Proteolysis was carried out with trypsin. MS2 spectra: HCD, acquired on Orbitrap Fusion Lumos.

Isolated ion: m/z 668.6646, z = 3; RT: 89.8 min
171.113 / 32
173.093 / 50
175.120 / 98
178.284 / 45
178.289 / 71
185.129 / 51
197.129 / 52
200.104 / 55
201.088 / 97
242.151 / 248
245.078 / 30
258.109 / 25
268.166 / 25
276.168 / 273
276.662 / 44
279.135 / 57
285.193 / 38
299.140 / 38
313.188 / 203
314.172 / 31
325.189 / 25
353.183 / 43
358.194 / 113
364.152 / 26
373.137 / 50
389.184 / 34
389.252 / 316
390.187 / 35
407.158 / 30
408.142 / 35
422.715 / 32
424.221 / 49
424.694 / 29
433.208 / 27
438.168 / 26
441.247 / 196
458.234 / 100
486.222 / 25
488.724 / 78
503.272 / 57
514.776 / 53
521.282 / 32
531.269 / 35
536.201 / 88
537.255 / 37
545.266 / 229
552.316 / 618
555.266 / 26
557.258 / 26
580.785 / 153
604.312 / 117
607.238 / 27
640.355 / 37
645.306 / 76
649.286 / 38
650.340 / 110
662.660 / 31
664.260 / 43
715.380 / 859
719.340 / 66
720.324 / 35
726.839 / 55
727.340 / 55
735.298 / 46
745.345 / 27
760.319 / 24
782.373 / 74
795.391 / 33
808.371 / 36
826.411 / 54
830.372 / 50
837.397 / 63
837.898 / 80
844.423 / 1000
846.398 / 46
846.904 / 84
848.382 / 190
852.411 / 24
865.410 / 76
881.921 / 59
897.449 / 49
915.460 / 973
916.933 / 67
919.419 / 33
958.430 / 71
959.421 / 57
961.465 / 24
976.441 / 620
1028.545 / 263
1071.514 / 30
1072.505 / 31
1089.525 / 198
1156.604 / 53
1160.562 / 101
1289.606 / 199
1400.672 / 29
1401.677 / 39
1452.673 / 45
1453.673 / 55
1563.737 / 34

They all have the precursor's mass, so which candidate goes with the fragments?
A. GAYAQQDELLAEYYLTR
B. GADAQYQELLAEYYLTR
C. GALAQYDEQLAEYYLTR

Best fit: C

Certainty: very high
Identified fragments: 173.093 internal AE-CO; 175.120 y1+; 185.129 internal AL; 200.104 internal AQ; 201.088 internal AE; 242.151 b3+; 245.078 internal DE; 258.109 internal EQ; 276.168 y2+; 276.662 y4++; 285.193 a4+; 313.188 b4+; 314.172 internal LAE; 358.194 y5++; 364.152 internal AEY; 373.137 internal DEQ; 389.252 y3+; 407.158 internal QYD; 408.142 internal YDE; 422.715 y6++; 424.221 b5-NH3+; 441.247 b5+; 458.234 y7++; 486.222 internal DEQL; 514.776 y8++; 536.201 internal QYDE; 552.316 y4+; 604.312 b6+; 662.660 p-H2O+++; 715.380 y5+; 719.340 b7+; 782.373 y12++; 826.411 y6-H2O+; 830.372 b8-H2O+; 837.397 y13-H2O++; 837.898 y13-H2O++ iso1; 844.423 y6+; 846.398 y13++; 846.904 y13++ iso1; 848.382 b8+; 881.921 y14++; 897.449 y7-H2O+; 915.460 y7+; 958.430 b9-H2O+; 959.421 b9-NH3+; 976.441 b9+; 1028.545 y8+; 1071.514 b10-H2O+; 1072.505 b10-NH3+; 1089.525 b10+; 1156.604 y9+; 1160.562 b11+; 1289.606 b12+; 1400.672 y11+; 1401.677 y11+ iso1; 1452.673 b13+; 1453.673 b13+ iso1; 1563.737 y12+